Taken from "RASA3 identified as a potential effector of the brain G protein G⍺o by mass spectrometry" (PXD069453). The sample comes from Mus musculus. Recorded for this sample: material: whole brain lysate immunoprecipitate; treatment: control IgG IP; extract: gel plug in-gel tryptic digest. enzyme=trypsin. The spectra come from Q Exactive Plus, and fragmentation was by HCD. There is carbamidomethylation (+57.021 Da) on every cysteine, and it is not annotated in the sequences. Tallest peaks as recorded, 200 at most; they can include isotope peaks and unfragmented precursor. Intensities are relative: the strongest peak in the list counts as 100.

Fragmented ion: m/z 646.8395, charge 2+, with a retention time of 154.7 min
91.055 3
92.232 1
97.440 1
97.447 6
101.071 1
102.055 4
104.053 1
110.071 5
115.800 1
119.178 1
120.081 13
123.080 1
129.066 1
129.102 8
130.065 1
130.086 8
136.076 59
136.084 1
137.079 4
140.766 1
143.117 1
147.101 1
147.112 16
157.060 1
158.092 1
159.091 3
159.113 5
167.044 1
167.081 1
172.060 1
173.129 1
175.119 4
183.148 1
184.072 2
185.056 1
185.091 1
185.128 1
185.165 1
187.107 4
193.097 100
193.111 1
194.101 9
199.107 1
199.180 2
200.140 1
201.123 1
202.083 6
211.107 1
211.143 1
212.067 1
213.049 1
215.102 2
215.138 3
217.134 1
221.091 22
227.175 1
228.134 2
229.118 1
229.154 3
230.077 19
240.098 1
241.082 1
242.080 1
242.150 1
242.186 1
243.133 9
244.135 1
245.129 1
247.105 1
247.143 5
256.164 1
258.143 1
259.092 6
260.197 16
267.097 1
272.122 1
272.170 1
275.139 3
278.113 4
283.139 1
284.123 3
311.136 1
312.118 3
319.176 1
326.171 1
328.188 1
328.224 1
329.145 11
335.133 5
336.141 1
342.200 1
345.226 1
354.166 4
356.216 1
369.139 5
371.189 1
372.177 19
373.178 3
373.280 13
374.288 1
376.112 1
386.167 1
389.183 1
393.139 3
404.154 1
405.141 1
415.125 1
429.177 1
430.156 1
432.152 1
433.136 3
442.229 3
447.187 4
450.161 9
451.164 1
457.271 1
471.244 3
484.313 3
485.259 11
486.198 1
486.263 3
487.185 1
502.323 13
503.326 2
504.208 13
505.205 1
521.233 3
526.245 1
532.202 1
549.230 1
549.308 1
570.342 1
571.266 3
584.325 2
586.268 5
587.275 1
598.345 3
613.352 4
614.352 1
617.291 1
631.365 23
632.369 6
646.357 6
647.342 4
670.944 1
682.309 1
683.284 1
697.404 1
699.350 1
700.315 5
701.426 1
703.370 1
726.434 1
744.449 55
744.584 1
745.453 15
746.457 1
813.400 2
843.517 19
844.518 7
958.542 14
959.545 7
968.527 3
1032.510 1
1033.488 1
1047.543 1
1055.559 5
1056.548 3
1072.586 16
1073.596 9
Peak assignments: 147.11 y1, 260.20 y2, 373.28 y3, 502.32 y4, 631.37 y5, 744.45 y6, 843.52 y7, 958.54 y8, 1072.59 y9, 221.09 b2, 335.13 b3, 450.16 b4, 549.23 b5, 1033.49 b9, 129.10 y1-H2O, 130.09 y1-NH3, 242.19 y2-H2O, 484.31 y4-H2O, 613.35 y5-H2O, 726.43 y6-H2O, 1055.56 y9-NH3, 432.15 b4-H2O, 433.14 b4-NH3, 532.20 b5-NH3, 193.10 a2, 521.23 a5, 187.11 internal DV-CO, 199.18 internal LL-CO, 202.08 internal ND-CO, 215.10 internal DV, 215.14 internal IE-CO, 227.18 internal LL, 230.08 internal ND, 241.08 internal EE-H2O, 243.13 internal IE, 259.09 internal EE, 278.11 internal YN, 328.19 internal DVI, 329.15 internal NDV, 342.20 internal VIE, 354.17 internal IEE-H2O, 356.22 internal ELL, 372.18 internal IEE, 393.14 internal YND, 442.23 internal NDVI, 471.24 internal VIEE, 485.26 internal IEEL, 102.06 imm(E), 136.08 imm(Y), 137.08 imm(Y)+i, 194.10 a2+i, 244.14 internal IE+i, 373.18 internal IEE+i, 451.16 b4+i, 486.26 internal IEEL+i, 503.33 y4+i, 614.35 y5-H2O+i, 632.37 y5+i, 745.45 y6+i, 746.46 y6+2i, 844.52 y7+i, 959.55 y8+i, 1073.60 y9+i
Hits:
* GYNDVIEELLK - almost certain, 99%
Calculated mass: 1291.6660 Da
Matched intensity: 76%
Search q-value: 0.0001
Protein: Ankyrin repeat domain 29 (Ankrd29, D3YVV3)